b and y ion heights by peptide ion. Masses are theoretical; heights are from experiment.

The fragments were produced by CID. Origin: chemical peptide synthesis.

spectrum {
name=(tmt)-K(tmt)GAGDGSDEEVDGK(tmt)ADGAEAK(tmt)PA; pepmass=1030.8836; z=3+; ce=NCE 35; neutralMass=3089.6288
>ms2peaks
736.927, 100 "y11 2+" | 1110.073, 89 "b16 2+" | 887.535, 61 "b5" | 872.504, 53 "y7" | 1102.558, 49 "y18 2+"
1618.796, 33 "b12" | 1146.615, 25 "b8" | 973.018, 20 "y15 2+" | 1238.624, 13 "b19 2+" | 809.902, 12 "b12 2+"
644.450, 11 "b2" | 843.975, 11 "y13 2+" | 615.403, 9 "y4" | 987.531, 9 "y8" | 587.428, 7 "b1"
1252.611, 6 "y22 2+" | 1472.847, 6 "y11" | 444.271, 5 "b5 2+" | 573.811, 5 "b8 2+" | 908.496, 5 "y14 2+"
1052.560, 5 "b15 2+" | 1058.568, 5 "y9" | 702.854, 4 "b10 2+" | 794.441, 4 "y12 2+" | 815.482, 4 "y6"
1017.041, 4 "b14 2+" | 1074.047, 4 "y17 2+" | 1274.143, 4 "b20 2+" | 1404.701, 4 "b10" | 544.366, 3 "y3"
715.487, 3 "b3" | 744.445, 3 "y5" | 1160.071, 3 "y19 2+" | 1275.658, 3 "b9" | 1503.769, 3 "b11"
708.417, 2 "y10 2+" | 752.388, 2 "b11 2+" | 772.508, 2 "b4" | 944.557, 2 "b6" | 1138.584, 2 "b17 2+"
1174.103, 2 "b18 2+" | 1188.582, 2 "y20 2+" | 638.333, 1 "b9 2+"
}

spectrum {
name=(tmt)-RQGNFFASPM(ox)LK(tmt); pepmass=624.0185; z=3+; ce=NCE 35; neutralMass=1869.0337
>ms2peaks
569.304, 100 "b8 2+" | 525.788, 75 "b7 2+" | 367.228, 50 "y4 2+" | 490.269, 50 "b6 2+" | 733.448, 50 "y4"
376.276, 38 "y1" | 489.360, 38 "y2" | 617.830, 38 "b9 2+" | 1137.600, 25 "b8" | 691.348, 12 "b10 2+"
820.480, 12 "y5" | 1050.568, 12 "b7"
}

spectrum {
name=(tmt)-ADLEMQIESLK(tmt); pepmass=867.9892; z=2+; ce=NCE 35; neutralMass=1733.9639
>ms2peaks
416.234, 100 "b2" | 658.361, 96 "b4" | 917.460, 84 "b6" | 576.392, 76 "y3" | 1077.618, 72 "y7"
705.434, 65 "y4" | 1319.744, 62 "y9" | 1159.587, 61 "b8" | 789.401, 55 "b5" | 818.518, 52 "y5"
376.276, 50 "y1" | 1030.544, 47 "b7" | 1206.660, 32 "y8" | 946.577, 29 "y6" | 529.318, 25 "b3"
489.360, 19 "y2" | 1246.619, 19 "b9" | 1434.771, 18 "y10" | 301.207, 12 "b1" | 1359.703, 10 "b10"
660.376, 2 "y9 2+"
}